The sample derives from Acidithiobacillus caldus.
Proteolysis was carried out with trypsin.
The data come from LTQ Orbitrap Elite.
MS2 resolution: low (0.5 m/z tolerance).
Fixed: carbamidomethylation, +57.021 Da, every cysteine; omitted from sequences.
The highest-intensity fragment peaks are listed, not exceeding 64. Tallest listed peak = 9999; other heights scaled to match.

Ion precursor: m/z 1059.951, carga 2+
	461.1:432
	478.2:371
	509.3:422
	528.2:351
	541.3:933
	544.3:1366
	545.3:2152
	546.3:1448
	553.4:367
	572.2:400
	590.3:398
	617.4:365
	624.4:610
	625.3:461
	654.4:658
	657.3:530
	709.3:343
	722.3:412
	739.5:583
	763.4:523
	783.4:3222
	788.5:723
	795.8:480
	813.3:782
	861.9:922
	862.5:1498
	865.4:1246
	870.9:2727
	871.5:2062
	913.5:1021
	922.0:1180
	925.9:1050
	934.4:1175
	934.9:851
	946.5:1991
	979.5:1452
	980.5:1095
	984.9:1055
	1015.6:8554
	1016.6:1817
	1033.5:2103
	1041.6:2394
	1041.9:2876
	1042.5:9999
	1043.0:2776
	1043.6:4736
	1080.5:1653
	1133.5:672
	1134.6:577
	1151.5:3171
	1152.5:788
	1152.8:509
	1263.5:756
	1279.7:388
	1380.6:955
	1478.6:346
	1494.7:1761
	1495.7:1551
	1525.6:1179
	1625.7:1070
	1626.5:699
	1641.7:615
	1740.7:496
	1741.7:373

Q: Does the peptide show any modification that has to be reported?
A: No reportable modification.

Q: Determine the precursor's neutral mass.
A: First m/z − 1.00728, then × 2: 2117.887 Da.

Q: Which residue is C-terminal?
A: The residue is aspartate (D).

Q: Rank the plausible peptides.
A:
- FESNFNTQATNRNTDGSTD (0.99)

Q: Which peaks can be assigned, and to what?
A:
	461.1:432 b4-17
	478.2:371 b4
	509.3:422 unassigned
	528.2:351 unassigned
	541.3:933 unassigned
	544.3:1366 unassigned
	545.3:2152 unassigned
	546.3:1448 unassigned
	553.4:367 unassigned
	572.2:400 unassigned
	590.3:398 unassigned
	617.4:365 unassigned
	624.4:610 unassigned
	625.3:461 b5
	654.4:658 unassigned
	657.3:530 unassigned
	709.3:343 y7
	722.3:412 b6-17
	739.5:583 b6
	763.4:523 unassigned
	783.4:3222 unassigned
	788.5:723 unassigned
	795.8:480 unassigned
	813.3:782 unassigned
	861.9:922 unassigned
	862.5:1498 unassigned
	865.4:1246 y8
	870.9:2727 b15^2
	871.5:2062 unassigned
	913.5:1021 unassigned
	922.0:1180 y17^2
	925.9:1050 unassigned
	934.4:1175 unassigned
	934.9:851 unassigned
	946.5:1991 unassigned
	979.5:1452 y9
	980.5:1095 y9 iso1
	984.9:1055 unassigned
	1015.6:8554 unassigned
	1016.6:1817 unassigned
	1033.5:2103 unassigned
	1041.6:2394 unassigned
	1041.9:2876 unassigned
	1042.5:9999 unassigned
	1043.0:2776 unassigned
	1043.6:4736 unassigned
	1080.5:1653 y10
	1133.5:672 y11-18
	1134.6:577 unassigned
	1151.5:3171 y11
	1152.5:788 y11 iso1
	1152.8:509 unassigned
	1263.5:756 unassigned
	1279.7:388 y12
	1380.6:955 y13
	1478.6:346 unassigned
	1494.7:1761 y14
	1495.7:1551 y14 iso1
	1525.6:1179 unassigned
	1625.7:1070 b14
	1626.5:699 b14 iso1
	1641.7:615 y15
	1740.7:496 b15
	1741.7:373 b15 iso1

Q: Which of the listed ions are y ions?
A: y7, y8, y9, y10, y11, y12, y13, y14, y15 and y17.

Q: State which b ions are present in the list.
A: b4, b5, b6, b14 and b15.

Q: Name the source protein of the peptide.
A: Lysozyme C (LYZ, P00698, Gallus gallus), residues 52 to 70.

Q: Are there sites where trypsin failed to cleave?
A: The enzyme failed to cut after R12, giving a count of 1.